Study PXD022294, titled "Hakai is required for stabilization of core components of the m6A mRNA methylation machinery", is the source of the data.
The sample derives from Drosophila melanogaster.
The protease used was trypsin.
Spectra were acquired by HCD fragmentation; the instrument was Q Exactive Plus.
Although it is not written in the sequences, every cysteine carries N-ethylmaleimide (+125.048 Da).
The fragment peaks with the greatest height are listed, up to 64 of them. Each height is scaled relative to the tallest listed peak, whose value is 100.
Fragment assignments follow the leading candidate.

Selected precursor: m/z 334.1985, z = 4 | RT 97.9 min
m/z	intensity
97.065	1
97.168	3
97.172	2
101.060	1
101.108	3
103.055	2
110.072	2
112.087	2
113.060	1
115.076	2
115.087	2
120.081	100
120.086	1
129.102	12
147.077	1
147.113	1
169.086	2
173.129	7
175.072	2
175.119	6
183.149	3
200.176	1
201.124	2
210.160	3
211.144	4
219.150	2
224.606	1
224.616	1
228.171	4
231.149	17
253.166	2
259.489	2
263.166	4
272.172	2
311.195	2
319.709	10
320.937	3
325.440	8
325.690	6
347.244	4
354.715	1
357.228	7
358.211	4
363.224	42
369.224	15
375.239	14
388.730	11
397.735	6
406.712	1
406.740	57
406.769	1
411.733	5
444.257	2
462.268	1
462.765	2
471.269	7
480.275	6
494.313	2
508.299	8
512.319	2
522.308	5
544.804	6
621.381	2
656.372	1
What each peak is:
mz,ion
175.119,y1 +R
272.172,y2 +P
369.224,y3 +P
263.166,y4^2 +R
319.709,y5^2 +I
363.224,y6^2 +S
406.740,y7^2 +S
480.275,y8^2 +F
228.171,b2 +KV
375.239,b3 +F
522.308,b4 +F
508.299,y4-NH3
621.381,y5-NH3
311.195,y5-NH3^2
354.715,y6-NH3^2
397.735,y7-H2O^2
471.269,y8-H2O^2
544.804,y9-H2O^2
210.160,b2-H2O
211.144,b2-NH3
357.228,b3-H2O
358.211,b3-NH3
101.108,a1
200.176,a2
347.244,a3
494.313,a4
147.077,SS-CO internal
173.129,SI-CO internal
175.072,SS internal
201.124,SI internal
444.257,SSIR internal
112.087,Imm-R-NH3
120.081,Imm-F
Match: KVFFSSIRPPR (prob. 0.99)
Modified residues: none | Chemical formula: C63H100N18O14 | Monoisotopic mass: 1332.7666 Da | Bond coverage: 9 of 10 | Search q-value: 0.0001 | From protein: Staphylococcal nuclease domain-containing protein 1 (Tudor-SN, Q9W0S7) | Protein's organism: Drosophila melanogaster | Precursor neutral mass: 1332.765 Da